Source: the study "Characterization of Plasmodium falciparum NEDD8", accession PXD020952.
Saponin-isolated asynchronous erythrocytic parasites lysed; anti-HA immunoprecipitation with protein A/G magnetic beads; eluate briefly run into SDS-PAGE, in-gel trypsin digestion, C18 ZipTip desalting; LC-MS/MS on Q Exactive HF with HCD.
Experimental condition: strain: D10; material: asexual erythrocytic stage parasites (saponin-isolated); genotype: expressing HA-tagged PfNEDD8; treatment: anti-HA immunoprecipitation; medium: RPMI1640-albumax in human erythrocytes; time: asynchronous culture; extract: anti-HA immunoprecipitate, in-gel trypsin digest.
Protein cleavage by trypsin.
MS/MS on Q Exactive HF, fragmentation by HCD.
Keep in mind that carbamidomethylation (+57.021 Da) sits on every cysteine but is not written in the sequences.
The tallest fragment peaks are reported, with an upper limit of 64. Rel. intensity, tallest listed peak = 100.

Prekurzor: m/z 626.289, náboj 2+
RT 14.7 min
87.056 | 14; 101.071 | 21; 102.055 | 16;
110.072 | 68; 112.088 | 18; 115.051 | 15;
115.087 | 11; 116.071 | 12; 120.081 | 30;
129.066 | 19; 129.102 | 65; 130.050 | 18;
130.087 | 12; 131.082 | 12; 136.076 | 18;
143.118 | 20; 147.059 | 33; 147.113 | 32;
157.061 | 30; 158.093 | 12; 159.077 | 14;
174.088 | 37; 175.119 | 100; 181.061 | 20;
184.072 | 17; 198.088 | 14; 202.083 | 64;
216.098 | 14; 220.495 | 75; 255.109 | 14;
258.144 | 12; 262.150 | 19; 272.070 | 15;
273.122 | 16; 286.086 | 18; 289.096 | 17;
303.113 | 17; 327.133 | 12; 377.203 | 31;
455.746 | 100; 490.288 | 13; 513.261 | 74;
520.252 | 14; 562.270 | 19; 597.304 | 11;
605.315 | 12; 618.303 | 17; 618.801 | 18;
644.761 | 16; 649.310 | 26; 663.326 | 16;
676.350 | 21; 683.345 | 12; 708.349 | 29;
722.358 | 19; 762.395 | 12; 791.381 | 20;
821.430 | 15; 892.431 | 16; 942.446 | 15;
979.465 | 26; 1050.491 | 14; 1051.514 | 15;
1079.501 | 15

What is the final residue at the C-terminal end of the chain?
K = lysine.

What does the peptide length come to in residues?
The peptide is 12 residues long.

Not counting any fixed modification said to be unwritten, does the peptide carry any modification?
No.

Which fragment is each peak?
y1 +K = 147.113, y3 +TE = 377.203, y4 +I = 490.288, y5 +D = 605.315, y6 +A = 676.350, y7 +D = 791.381, y8 +T = 892.431, y9 +S = 979.465, y10 +A = 1050.491, b2 +NS = 202.083, b3 +A = 273.122, y1-H2O = 129.102, y1-NH3 = 130.087, y2-H2O = 258.144, b2-H2O = 184.072, b3-H2O = 255.109, a1 = 87.056, a2 = 174.088, imm. E = 102.055

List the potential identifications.
NSASTDADITEK 0.99

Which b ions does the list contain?
b2 and b3.